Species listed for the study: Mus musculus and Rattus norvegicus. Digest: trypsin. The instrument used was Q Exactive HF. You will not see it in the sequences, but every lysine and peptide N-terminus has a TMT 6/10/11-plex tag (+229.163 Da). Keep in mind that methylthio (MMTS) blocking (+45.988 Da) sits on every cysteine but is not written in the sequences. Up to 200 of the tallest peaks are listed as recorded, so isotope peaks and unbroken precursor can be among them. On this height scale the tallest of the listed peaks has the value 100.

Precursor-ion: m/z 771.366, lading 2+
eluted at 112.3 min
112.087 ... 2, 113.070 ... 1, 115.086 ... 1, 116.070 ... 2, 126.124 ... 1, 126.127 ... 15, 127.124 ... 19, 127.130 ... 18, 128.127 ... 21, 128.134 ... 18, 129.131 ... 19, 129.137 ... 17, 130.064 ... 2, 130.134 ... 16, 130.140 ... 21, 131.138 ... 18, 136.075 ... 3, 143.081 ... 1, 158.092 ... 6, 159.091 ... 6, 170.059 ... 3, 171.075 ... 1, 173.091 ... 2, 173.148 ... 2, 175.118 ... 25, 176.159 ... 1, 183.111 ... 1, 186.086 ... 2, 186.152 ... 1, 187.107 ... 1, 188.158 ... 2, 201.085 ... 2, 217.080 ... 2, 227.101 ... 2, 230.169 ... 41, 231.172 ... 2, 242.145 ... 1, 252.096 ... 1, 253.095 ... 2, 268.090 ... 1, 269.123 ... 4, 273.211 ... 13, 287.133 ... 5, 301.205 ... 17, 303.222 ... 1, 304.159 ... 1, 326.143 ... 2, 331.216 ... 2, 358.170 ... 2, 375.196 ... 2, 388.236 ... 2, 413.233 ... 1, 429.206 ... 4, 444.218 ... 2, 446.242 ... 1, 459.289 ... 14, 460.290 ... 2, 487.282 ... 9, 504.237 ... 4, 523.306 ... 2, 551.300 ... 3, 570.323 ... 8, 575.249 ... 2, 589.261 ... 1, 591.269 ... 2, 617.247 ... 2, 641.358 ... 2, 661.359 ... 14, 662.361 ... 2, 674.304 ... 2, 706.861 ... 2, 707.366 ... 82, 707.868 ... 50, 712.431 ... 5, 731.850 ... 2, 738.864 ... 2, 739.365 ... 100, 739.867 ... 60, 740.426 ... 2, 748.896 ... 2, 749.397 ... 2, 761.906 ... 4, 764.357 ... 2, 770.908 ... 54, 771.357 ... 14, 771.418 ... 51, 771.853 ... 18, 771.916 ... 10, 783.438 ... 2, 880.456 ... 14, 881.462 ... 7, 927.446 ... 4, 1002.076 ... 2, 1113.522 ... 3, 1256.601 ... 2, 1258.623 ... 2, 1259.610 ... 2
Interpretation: AWM[Oxidation]AVM[Oxidation]SEAER (confidence 0.99)
Modifications: oxidation on M3 and oxidation on M6
Formula: C62[13C]4H105N16[15N]O21S2
Explained intensity: 55%
Bond coverage: 7 of 10
From protein: Protein kinase C and casein kinase substrate in neurons 2 protein (Pacsin2, Q9QY17)
Residues: 82-92
Protein's organism: Rattus norvegicus
Neutral mass: 1540.717 Da
Order not fixed by the main ion series: M3-M6
Peak assignments: 175.118 = y1, 304.159 = y2, 375.196 = y3, 504.237 = y4, 591.269 = y5, 301.205 = b1, 487.282 = b2, 158.092 = y1-NH3, 287.133 = y2-NH3, 358.170 = y3-NH3, 674.304 = y6-CH4SO, 570.323 = b3-CH4SO, 641.358 = b4-CH4SO, 740.426 = b5-CH4SO, 273.211 = a1, 459.289 = a2, 739.365 = parent-CH4SO²⁺, 112.087 = R-NH3 immonium, 159.091 = W immonium, 230.169 = cleaved tag, 126.124 = reporter, 126.127 = reporter, 127.124 = reporter, 127.130 = reporter, 128.127 = reporter, 128.134 = reporter, 129.131 = reporter, 129.137 = reporter, 130.134 = reporter, 130.140 = reporter, 131.138 = reporter, 231.172 = cleaved tag isotope, 460.290 = a2 isotope, 739.867 = parent-CH4SO²⁺ isotope